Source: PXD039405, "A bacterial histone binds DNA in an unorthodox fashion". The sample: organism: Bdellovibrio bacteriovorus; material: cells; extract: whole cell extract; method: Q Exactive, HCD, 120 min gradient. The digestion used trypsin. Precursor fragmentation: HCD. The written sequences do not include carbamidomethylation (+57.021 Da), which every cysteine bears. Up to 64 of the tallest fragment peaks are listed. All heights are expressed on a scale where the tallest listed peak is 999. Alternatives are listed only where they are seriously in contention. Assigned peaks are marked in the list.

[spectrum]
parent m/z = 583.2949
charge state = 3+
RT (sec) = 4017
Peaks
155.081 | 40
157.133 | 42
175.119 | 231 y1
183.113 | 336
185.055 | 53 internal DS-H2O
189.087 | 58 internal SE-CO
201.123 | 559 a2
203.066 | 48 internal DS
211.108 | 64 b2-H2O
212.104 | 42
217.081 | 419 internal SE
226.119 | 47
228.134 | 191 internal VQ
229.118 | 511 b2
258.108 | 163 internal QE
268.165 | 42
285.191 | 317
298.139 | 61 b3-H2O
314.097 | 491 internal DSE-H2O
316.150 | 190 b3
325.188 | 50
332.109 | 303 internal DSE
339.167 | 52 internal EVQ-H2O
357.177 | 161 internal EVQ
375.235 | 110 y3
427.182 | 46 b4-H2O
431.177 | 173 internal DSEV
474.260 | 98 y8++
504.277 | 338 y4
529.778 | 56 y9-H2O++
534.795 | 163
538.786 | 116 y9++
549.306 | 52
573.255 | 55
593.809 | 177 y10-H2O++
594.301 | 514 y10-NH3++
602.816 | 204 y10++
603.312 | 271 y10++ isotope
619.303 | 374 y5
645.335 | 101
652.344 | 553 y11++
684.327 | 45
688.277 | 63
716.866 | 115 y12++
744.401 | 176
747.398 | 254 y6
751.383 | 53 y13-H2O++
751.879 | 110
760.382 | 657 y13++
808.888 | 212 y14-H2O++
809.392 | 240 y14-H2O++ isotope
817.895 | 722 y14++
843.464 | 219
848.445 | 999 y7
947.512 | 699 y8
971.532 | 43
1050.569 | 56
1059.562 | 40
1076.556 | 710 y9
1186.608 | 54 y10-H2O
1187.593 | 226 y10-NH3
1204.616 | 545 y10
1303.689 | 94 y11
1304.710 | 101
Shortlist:
1. IDSEVQEVTKDETVR (99%)
Chemical formula: C72H122N20O30
Error: -0.4 ppm
Explained intensity: 85%
Backbone bonds with an ion: 13 of 14
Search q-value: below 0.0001
Source protein: Outer membrane protein assembly factor BamA (B9G79_11370, A0A1Z3N9I4)
Taxon: Bdellovibrio bacteriovorus
Order taken from the database: T13-V14